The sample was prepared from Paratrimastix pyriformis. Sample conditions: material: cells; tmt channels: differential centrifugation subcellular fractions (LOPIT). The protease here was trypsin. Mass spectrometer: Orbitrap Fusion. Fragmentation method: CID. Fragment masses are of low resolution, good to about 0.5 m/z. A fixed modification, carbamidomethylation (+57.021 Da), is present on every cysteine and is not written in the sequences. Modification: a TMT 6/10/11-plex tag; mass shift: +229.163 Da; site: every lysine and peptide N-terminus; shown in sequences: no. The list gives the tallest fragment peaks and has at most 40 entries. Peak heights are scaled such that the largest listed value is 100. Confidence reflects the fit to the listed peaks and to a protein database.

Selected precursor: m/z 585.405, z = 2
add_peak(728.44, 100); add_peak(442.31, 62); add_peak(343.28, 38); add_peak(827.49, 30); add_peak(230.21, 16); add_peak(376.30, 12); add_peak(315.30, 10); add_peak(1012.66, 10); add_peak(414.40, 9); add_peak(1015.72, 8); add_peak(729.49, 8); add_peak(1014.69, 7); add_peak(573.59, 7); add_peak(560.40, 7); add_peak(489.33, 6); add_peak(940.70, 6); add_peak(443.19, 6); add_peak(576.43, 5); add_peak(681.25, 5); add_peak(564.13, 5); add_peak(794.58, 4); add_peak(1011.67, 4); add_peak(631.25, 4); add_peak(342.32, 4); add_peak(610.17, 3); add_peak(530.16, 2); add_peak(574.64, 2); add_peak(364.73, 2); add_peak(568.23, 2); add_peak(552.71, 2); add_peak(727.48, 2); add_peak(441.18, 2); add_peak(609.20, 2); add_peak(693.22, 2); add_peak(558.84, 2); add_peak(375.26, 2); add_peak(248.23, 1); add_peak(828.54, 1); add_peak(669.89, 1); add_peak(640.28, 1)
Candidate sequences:
  LVVVPGK | 90%
Mods: only the fixed ones; Elemental formula: C50[13C]8H102N10[15N]2O12; Source protein: DNA-directed RNA polymerase subunit (PAPYR_1390, A0ABQ8USU9); Location: 1033-1039
Fragment matches: a1 (315.30), b1 (343.28), y5^2 (364.73), y1 (376.30), a2 or y6^2 (414.40), b2 (442.31), b2 iso1 (443.19), parent-H2O^2 (576.43), y5 (728.44), y5 iso1 (729.49), b6 (794.58), y6 (827.49), y6 iso1 (828.54)